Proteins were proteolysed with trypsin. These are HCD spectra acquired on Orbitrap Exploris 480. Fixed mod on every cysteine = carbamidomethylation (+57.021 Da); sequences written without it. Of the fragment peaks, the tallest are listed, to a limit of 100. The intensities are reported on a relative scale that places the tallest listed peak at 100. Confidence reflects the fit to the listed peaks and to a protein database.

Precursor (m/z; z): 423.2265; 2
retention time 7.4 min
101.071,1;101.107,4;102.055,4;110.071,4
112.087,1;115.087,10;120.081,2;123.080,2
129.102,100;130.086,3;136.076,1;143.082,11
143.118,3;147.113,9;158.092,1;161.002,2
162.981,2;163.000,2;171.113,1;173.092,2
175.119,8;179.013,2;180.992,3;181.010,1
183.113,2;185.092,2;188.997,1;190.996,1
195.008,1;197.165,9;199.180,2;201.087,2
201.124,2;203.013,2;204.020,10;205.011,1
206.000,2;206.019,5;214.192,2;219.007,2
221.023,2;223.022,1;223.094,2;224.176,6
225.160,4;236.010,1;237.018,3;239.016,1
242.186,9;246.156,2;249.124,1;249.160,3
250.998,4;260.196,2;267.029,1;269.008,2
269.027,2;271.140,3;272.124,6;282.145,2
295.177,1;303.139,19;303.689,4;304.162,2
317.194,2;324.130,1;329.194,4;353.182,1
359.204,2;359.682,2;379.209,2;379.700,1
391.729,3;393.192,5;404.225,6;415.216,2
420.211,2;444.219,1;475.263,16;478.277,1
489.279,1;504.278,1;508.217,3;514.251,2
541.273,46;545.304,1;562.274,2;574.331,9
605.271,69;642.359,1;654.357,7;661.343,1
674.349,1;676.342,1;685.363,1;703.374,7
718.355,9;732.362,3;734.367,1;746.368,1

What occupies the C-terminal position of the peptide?
Arginine, written R.

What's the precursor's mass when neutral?
844.438 Da, found by subtracting 1.00728 from the m/z and multiplying the difference by 2.

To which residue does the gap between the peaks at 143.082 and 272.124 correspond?
Here the gap is 129.042, a match for glutamine (Q) with deamidation with its residue mass of 129.043.

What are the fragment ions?
175.119 [y(1)], 246.156 [y(2)], 317.194 [y(3)], 404.225 [y(4)], 475.263 [y(5)], 574.331 [y(6)], 703.374 [y(7)], 143.082 [b(2)], 272.124 [b(3)], 158.092 [y(1)-NH3], 685.363 [y(7)-H2O], 353.182 [b(4)-H2O], 115.087 [a(2)], 112.087 [imm(R-NH3)]

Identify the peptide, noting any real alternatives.
1) AAQ[+0.9840]VASAAR - 0.99

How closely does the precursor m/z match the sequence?
Calculated m/z: 423.2274; error: -2.2 ppm.